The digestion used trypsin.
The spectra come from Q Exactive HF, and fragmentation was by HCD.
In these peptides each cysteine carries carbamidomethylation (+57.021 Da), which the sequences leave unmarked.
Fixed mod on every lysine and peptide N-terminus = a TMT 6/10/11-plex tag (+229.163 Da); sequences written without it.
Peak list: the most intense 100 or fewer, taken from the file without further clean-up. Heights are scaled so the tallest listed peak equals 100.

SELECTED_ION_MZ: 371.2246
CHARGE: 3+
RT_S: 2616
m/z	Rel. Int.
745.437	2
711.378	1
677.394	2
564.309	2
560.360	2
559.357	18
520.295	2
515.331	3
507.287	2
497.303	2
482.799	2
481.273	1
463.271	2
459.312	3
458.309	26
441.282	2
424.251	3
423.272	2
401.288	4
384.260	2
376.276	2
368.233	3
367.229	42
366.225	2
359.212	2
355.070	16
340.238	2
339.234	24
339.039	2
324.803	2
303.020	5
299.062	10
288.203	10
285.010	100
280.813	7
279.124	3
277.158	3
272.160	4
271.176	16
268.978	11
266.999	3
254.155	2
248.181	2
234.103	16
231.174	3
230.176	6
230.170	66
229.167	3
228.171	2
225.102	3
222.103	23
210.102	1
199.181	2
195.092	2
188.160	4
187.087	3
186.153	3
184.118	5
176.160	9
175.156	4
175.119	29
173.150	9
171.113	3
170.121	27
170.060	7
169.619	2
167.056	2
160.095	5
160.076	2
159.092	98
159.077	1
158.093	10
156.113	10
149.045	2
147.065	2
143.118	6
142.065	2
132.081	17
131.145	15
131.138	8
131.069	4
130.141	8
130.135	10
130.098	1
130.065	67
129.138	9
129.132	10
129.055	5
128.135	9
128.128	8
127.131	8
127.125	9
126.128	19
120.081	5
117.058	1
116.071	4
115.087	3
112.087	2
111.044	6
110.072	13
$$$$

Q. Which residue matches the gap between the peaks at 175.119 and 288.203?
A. The separation is 113.084, consistent with leucine or isoleucine (L/I) at residue mass 113.084.

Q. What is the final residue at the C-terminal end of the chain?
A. Arginine, R.

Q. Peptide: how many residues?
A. Number of residues: 7.

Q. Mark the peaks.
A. 110.072 [immonium H]; 112.087 [immonium R-NH3]; 126.128 [reporter ion]; 127.125 [reporter ion]; 127.131 [reporter ion]; 128.128 [reporter ion]; 128.135 [reporter ion]; 129.132 [reporter ion]; 129.138 [reporter ion]; 130.135 [reporter ion]; 130.141 [reporter ion]; 131.138 [reporter ion]; 131.145 [reporter ion]; 158.093 [y1-NH3]; 159.092 [immonium W]; 160.095 [immonium W iso1]; 175.119 [y1]; 184.118 [b1++]; 230.170 [whole tag]; 231.174 [whole tag iso1]; 271.176 [y2-NH3]; 272.160 [internal TGI]; 277.158 [b2++]; 288.203 [y2]; 339.234 [a1]; 340.238 [a1 iso1]; 367.229 [b1]; 368.233 [b1 iso1]; 384.260 [y3-NH3]; 401.288 [y3]; 441.282 [y4-NH3]; 458.309 [y4]; 459.312 [y4 iso1]; 559.357 [y5]; 560.360 [y5 iso1]; 711.378 [b4]; 745.437 [y6]

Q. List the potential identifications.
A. HWTGILR
Probability correct: 99%

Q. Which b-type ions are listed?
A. b1, b2 and b4.

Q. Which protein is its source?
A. Phospholipid scramblase 1 (PLSCR1, O15162), residues 262 to 268.

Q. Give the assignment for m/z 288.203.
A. The ion y2 gives the peak at m/z 288.203; it corresponds to the last 2 residues (LR), charge 1+.

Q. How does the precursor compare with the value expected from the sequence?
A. The m/z should be 371.2240 in theory, so the error is +1.7 ppm.